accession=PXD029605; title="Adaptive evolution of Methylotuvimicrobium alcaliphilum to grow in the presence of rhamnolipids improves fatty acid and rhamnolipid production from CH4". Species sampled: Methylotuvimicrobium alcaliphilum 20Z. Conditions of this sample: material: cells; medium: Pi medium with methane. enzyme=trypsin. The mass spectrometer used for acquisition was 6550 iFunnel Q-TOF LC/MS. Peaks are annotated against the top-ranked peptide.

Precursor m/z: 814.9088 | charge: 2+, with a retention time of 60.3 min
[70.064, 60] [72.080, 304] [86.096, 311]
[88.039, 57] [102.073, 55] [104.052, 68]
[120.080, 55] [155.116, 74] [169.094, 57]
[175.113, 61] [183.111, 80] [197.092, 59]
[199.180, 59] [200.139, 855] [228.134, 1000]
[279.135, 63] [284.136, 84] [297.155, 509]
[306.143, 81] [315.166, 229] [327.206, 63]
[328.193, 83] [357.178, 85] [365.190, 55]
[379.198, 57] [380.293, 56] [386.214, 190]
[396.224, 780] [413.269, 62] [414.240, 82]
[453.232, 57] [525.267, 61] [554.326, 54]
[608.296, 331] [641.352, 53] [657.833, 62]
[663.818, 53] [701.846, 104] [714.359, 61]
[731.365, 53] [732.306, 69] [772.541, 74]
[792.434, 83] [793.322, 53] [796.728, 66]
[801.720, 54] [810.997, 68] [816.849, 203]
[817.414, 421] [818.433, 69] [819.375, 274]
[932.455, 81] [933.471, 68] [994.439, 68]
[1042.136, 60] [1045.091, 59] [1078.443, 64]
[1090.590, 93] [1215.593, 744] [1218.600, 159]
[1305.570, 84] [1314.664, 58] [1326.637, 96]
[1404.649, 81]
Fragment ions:
- y4, 386.214
- y9, 819.375
- y10 +L, 932.455
- y12 +PW, 1215.593
- y12++, 608.296
- y13 +V, 1314.664
- y13++, 657.833
- b2 +NL, 228.134
- b3 +S, 315.166
- b4 +V, 414.240
- b3-H2O, 297.155
- b4-H2O, 396.224
- b7-H2O, 792.434
- a2, 200.139
- immonium P, 70.064
- immonium V, 72.080
- immonium L/I, 86.096
- immonium D, 88.039
- immonium F, 120.080
Sequences that fit:
* NLSVPWLGGFGDGPGR	0.90
Modified residues: none; Elemental formula: C74H109N21O21; Theoretical neutral mass: 1627.8107 Da; Matched intensity: 63%; Cleavages seen: 6 of 15; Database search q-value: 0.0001; Observed mass: 1627.803 Da